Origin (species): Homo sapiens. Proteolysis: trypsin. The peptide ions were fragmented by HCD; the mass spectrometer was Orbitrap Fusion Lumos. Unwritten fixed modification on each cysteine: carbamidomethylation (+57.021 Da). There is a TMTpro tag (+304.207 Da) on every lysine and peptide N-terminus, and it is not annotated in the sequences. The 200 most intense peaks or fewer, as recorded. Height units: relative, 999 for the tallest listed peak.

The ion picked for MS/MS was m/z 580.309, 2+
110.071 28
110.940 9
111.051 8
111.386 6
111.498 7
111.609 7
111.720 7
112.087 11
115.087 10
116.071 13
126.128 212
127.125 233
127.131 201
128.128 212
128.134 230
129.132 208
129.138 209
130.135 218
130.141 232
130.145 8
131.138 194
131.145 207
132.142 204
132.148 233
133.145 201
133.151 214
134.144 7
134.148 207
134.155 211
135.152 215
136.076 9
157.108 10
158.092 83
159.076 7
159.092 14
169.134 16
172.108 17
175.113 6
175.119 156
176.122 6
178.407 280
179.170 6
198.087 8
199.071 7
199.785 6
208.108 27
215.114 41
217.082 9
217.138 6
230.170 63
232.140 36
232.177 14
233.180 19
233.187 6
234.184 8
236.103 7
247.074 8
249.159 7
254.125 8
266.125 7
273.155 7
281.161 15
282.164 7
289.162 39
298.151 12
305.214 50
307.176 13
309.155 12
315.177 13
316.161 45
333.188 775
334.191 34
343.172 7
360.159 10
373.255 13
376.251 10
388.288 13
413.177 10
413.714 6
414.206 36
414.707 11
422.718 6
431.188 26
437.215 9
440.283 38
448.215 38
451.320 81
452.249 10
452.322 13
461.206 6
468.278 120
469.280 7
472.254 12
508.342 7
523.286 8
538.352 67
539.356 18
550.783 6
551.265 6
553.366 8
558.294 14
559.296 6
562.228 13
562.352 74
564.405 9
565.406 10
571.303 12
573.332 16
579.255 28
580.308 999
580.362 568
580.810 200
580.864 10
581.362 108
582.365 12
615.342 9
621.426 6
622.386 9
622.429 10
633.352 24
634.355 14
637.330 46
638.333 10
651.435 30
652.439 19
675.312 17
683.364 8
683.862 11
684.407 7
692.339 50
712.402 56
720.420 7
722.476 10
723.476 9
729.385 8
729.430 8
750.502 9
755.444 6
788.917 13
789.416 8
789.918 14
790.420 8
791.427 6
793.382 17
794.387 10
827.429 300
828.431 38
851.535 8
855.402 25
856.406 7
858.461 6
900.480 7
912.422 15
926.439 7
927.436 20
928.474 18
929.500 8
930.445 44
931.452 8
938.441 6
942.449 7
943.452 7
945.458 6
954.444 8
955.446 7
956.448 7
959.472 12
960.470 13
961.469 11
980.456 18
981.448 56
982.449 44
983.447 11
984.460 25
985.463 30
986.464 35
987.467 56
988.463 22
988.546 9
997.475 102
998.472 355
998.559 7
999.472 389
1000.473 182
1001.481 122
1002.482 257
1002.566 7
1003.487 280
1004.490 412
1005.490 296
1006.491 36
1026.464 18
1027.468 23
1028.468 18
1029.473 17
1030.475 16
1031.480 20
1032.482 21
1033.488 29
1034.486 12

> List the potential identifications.
1. YLMDTGR: high

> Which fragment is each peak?
y1 175.119, y2 232.140, y3 333.188, y4 448.215, y6 692.339, b1 468.278, b3 712.402, b4 827.429, b5 928.474, y1-H2O 157.108, y1-NH3 158.092, y2-NH3 215.114, y3-H2O 315.177, y3-NH3 316.161, y4-NH3 431.188, y5-NH3 562.228, y6-NH3 675.312, a1 440.283, a2 553.366, a3 684.407, a5 900.480, p-H2O++ 571.303, p++ 580.308, int LMD 360.159, int LMDT 461.206, imm R-NH3 112.087, imm Y 136.076, intact tag 305.214, tag reporter 126.128, tag reporter 127.125, tag reporter 127.131, tag reporter 128.128, tag reporter 128.134, tag reporter 129.132, tag reporter 129.138, tag reporter 130.135, tag reporter 130.141, tag reporter 130.145, tag reporter 131.138, tag reporter 131.145, tag reporter 132.142, tag reporter 132.148, tag reporter 133.145, tag reporter 133.151, tag reporter 134.144, tag reporter 134.148, tag reporter 134.155, tag reporter 135.152, y1 M+1 176.122, y3 M+1 334.191, b1 M+1 469.280, p++ M+1 580.810, b4 M+1 828.431

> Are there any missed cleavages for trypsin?
No.

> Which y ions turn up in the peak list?
y1, y2, y3, y4 and y6.

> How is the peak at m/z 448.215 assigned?
That peak, m/z 448.215, is y4: the last 4 residues (DTGR), charge 1+.

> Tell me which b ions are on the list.
b1, b3, b4 and b5.